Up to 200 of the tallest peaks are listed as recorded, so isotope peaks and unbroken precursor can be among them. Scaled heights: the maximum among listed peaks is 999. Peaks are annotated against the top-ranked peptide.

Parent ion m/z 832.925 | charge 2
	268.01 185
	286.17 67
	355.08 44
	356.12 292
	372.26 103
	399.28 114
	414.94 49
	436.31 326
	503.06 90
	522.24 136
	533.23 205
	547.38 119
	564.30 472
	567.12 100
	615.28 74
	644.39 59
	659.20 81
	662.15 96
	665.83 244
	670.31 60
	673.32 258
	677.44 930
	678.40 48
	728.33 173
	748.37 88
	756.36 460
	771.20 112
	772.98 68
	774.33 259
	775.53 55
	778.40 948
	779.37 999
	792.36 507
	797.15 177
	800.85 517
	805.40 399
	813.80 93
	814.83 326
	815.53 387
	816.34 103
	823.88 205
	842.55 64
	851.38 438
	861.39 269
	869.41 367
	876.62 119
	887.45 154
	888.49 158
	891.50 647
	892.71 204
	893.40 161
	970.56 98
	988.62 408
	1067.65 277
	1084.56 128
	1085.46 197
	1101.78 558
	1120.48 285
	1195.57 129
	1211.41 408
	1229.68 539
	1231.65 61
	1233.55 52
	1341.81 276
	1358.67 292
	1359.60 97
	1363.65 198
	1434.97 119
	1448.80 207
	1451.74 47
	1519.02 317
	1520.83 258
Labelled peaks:
| m/z | ion |
|---|---|
| 436.31 | y4 |
| 564.30 | y5 +Q |
| 677.44 | y6 +L |
| 778.40 | y7 +T |
| 891.50 | y8 +L |
| 503.06 | y9++ +L |
| 1363.65 | y12 +DED |
| 774.33 | b7 |
| 887.45 | b8 +L |
| 988.62 | b9 +T |
| 1101.78 | b10 +L |
| 1229.68 | b11 +Q |
| 1519.02 | b14 +M[Oxidation]AA |
| 547.38 | y5-NH3 |
| 1231.65 | y11-NH3 |
| 399.28 | b4-H2O |
| 644.39 | b6-NH3 |
| 756.36 | b7-H2O |
| 869.41 | b8-H2O |
| 970.56 | b9-H2O |
| 1358.67 | b12-H2O |
| 823.88 | precursor-H2O++ |
| 678.40 | y6 13C |
| 1359.60 | b12-H2O 13C |
Candidates, best first: {"TLSDEDLLTLQM[Oxidation]AAK": "99%"}
Modifications: oxidation on M12 | Chemical formula: C70H121N17O27S | Theoretical neutral mass: 1663.8339 Da | Matched intensity: 44% | Protein: DNA-binding transcriptional activator AdeR (adeR, P71073) | Residues: 135-149 | Taxon: Bacillus subtilis | Stretches of unproven order: T1-S3, D4-D6, M12-A14

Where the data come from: Species sampled: Bacillus subtilis subsp. subtilis str. 168. Experimental condition: strain: 168; material: affinity pull-down eluate; extract: SDS-PAGE gel band, in-gel trypsin digest. The enzyme used for digestion was trypsin. Ion dissociation was performed by CID. Fragments were measured at unit resolution, so match them within 0.5 m/z.